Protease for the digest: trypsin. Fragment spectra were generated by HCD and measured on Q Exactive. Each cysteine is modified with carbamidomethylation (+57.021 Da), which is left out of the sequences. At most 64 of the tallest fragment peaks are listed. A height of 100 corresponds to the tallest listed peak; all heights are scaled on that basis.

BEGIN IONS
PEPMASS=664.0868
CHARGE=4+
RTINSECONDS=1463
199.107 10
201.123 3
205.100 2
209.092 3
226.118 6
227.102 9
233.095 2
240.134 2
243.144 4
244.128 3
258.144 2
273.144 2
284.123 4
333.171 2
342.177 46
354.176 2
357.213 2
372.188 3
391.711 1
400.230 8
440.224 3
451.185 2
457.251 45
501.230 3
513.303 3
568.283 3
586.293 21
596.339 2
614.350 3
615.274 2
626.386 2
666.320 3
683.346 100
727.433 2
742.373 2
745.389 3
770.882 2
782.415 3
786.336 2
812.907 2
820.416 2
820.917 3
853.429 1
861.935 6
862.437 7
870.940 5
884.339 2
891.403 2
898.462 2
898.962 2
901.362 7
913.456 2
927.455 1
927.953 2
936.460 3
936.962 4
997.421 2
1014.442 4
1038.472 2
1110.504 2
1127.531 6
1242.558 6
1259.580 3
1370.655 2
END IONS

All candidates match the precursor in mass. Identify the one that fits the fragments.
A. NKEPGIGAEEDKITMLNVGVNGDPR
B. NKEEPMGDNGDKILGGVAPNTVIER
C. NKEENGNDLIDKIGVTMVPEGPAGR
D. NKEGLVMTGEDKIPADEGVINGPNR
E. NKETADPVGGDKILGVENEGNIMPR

Option C.

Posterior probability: 99%
Peak annotations:
683.346	y7
342.177	y7^2
457.251	y5
586.293	y6
199.107	int. PE-CO
227.102	int. PE
400.230	y4
862.437	b16-H2O^2 iso1
901.362	b8
1127.531	b10
226.118	b2-NH3
861.935	b16-H2O^2
1242.558	b11
870.940	b16^2
243.144	b2
1014.442	b9
936.962	b17^2 iso1
284.123	int. PEG
372.188	b3
782.415	y8
666.320	y7-NH3
936.460	b17^2
568.283	y6-H2O
501.230	b4
820.917	b15^2 iso1
209.092	int. PE-H2O
201.123	int. VT
244.128	int. DK
440.224	y5-NH3
258.144	int. KE
240.134	int. KE-H2O
820.416	b15^2
333.171	y7-H2O^2
770.882	b14^2
997.421	b9-NH3
233.095	int. TM
451.185	b8^2
927.953	b17-NH3^2
1110.504	b10-NH3
913.456	y9
884.339	b8-NH3
1370.655	b12
357.213	int. IDK
205.100	int. TM-CO
786.336	b7
615.274	b5
742.373	b13^2
354.176	b3-H2O
927.455	b17-H2O^2
391.711	y8^2